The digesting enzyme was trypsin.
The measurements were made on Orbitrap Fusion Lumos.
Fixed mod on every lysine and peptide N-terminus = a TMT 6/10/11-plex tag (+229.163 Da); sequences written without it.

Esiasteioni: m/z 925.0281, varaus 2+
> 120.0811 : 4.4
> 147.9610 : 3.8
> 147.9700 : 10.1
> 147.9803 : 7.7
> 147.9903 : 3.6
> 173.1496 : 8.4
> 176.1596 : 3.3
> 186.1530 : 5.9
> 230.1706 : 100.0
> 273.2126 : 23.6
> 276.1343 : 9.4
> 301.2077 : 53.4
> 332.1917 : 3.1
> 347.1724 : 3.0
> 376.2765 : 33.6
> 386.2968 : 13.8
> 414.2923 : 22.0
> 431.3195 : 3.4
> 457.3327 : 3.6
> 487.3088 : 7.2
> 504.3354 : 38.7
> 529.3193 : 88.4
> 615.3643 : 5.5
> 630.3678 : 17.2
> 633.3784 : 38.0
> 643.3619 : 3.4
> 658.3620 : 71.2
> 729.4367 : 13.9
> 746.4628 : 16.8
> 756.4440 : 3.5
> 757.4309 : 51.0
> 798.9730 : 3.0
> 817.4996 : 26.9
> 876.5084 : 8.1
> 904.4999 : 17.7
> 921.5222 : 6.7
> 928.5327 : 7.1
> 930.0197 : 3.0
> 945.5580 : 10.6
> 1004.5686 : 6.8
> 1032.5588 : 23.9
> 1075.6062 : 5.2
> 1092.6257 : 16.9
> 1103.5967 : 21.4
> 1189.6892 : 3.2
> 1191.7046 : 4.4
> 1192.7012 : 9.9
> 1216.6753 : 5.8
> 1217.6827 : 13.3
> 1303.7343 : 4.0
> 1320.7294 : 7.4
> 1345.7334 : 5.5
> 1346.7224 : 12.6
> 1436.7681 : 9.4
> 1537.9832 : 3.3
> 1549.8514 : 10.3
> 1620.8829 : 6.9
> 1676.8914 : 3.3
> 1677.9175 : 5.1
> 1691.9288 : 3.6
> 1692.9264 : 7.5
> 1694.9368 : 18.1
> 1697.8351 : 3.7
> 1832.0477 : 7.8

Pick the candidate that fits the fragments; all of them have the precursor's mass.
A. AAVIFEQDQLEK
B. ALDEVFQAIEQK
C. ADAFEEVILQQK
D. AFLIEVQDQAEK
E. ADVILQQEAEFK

Answer: B (ALDEVFQAIEQK).

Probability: 99%
Ion assignments:
120.0811  Imm-F
230.1706  cleaved tag
273.2126  a1
276.1343  FQ internal
301.2077  b1
347.1724  FQA internal
376.2765  y1
386.2968  a2
414.2923  b2
487.3088  y2-NH3
504.3354  y2
529.3193  b3
615.3643  y3-H2O
630.3678  a4
633.3784  y3
658.3620  b4
729.4367  y4-NH3
746.4628  y4
757.4309  b5
817.4996  y5
876.5084  a6
904.4999  b6
928.5327  y6-NH3
945.5580  y6
1004.5686  a7
1032.5588  b7
1075.6062  y7-NH3
1092.6257  y7
1103.5967  b8
1191.7046  y8
1216.6753  b9
1320.7294  y9
1345.7334  b10